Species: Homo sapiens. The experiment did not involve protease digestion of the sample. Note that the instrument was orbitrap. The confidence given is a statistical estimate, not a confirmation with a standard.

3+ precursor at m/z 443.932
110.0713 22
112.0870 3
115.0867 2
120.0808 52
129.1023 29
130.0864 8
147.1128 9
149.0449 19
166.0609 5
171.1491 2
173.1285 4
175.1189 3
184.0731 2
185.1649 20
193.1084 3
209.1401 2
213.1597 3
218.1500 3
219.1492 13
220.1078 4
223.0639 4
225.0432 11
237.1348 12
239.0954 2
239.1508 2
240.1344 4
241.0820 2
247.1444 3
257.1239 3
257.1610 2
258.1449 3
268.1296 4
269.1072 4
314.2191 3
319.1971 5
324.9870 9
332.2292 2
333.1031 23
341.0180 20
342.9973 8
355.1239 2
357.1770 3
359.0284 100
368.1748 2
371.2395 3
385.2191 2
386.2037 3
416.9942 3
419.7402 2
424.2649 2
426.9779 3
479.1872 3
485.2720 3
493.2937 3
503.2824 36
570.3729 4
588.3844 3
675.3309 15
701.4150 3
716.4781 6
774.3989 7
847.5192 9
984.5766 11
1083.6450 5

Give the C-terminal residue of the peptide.
K, that is, lysine.

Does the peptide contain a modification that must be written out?
No reportable modification.

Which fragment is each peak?
147.1128 = y1; 332.2292 = y3; 588.3844 = y5; 716.4781 = y6; 847.5192 = y7; 424.2649 = y7^2; 984.5766 = y8; 1083.6450 = y9; 247.1444 = b2; 129.1023 = y1-H2O; 130.0864 = y1-NH3; 314.2191 = y3-H2O; 219.1492 = a2; 368.1748 = int(VHM); 110.0713 = imm H; 120.0808 = imm F

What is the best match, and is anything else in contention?
FVVHMKQKGKK, 0.99
Probably mixed in: IVGDPSTAK [z=2] - 213.1597 = b2; 218.1500 = y2; 319.1971 = y3; 503.2824 = y5; 675.3309 = y7; 774.3989 = y8